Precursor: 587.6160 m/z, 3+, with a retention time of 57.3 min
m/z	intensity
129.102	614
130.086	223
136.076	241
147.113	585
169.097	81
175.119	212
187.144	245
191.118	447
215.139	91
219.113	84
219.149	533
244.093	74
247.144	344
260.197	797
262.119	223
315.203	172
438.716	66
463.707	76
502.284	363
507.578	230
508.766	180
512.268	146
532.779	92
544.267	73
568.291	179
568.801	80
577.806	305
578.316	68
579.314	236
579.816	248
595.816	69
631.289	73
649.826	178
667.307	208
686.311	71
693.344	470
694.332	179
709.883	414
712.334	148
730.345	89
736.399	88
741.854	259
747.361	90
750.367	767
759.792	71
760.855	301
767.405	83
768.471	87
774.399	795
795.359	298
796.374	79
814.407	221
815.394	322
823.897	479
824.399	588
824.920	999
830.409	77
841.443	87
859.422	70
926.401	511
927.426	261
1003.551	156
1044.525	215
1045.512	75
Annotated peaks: 129.102 is y1-18, 130.086 is y1-17, 136.076 is Imm-Y, 147.113 is y1, 260.197 is y2, 262.119 is b2, 532.779 is y9^2, 568.291 is y10^2, 649.826 is y11^2, 693.344 is y12^2, 741.854 is y13-17^2, 750.367 is y13^2, 814.407 is y7, 815.394 is y14-17^2, 823.897 is y14^2, 824.399 is y14^2 13C
Likeliest peptide: (+43.01)-AFNSYAHLSHSQDIK (firm, 99%)
Mods: carbamylation on the N-terminus
Formula: C77H113N23O25
Theoretical neutral mass: 1759.8278 Da
Matched intensity: 39%
Bonds covered: 9 of 14
Protein: Transcription factor 20 (TCF20, Q9UGU0)
Protein positions: 1295-1309
Precursor neutral mass: 1759.826 Da

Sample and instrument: Derived from Homo sapiens. The sample: strain: U2OS; treatment: hydroxyurea; time: 24 h; extract: His10-SUMO-2 conjugate purification (denaturing). Digestion of the proteins employed trypsin. Fragment ions were generated by HCD.